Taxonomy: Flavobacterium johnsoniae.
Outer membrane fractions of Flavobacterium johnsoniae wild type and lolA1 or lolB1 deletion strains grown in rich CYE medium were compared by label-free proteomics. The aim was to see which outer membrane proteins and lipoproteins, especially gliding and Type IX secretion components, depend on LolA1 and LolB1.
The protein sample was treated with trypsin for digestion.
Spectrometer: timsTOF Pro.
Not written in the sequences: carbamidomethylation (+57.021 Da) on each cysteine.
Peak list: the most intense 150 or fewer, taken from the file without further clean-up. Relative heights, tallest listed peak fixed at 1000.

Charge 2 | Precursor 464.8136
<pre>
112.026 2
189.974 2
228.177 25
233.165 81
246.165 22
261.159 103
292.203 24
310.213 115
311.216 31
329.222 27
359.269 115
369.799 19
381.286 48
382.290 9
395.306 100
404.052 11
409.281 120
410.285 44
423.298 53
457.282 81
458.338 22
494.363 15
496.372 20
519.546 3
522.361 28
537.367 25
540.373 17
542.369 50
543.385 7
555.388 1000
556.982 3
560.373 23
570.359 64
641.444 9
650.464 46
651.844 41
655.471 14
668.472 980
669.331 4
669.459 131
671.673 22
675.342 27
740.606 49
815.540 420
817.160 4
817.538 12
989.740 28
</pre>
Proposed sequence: IFLPVLVK
Chance of being right: 99%
Theoretical neutral mass: 927.6157 Da | Error: -3.3 ppm | Matched intensity: 80% | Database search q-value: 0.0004 | Observed mass: 927.613 Da | Order not shown by the fragments: L6-K8
Labelled peaks: 555.388 [y5] | 668.472 [y6] | 815.540 [y7] | 409.281 [PVLV internal] | 310.213 [LPV internal] | 359.269 [y3] | 261.159 [b2] | 233.165 [a2] | 457.282 [FLPV internal] | 570.359 [b5] | 423.298 [LPVL internal] | 542.369 [a5] | 410.285 [PVLV internal M+1] | 311.216 [LPV internal M+1] | 458.338 [y4]